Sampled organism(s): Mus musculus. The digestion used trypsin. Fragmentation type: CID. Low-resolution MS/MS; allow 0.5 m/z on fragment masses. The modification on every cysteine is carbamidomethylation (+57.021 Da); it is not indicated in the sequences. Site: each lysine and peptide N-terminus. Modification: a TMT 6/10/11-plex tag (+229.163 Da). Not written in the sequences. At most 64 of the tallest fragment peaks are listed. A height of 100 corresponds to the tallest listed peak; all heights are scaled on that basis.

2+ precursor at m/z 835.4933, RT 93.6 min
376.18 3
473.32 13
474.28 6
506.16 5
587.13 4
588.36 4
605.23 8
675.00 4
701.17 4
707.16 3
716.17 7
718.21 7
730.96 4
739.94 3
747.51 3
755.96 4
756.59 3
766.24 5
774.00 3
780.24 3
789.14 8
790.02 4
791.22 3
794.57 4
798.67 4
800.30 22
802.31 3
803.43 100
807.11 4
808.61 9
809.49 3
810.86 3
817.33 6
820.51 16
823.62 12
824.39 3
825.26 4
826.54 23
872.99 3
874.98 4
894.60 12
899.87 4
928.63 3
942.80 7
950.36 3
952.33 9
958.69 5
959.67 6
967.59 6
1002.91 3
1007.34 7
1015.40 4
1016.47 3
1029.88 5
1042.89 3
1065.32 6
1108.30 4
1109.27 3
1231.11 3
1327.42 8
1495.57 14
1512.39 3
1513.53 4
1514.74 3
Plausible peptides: {"YLVLANM[+15.9949]LMK": "low, 45%", "YLVLANMLM[+15.9949]K": "low, 40%"}
The site of the modification is ambiguous.
Precursor neutral mass: 1668.972 Da
Fragment assignments (best match):
| m/z | ion |
|---|---|
| 826.54 | p-18^2+ |
| 952.33 | y6 |
| 605.23 | b3 |
| 718.21 | b4 |
| 1065.32 | y7 |
| 506.16 | b2 |
| 587.13 | b3-18 |
| 376.18 | y1 |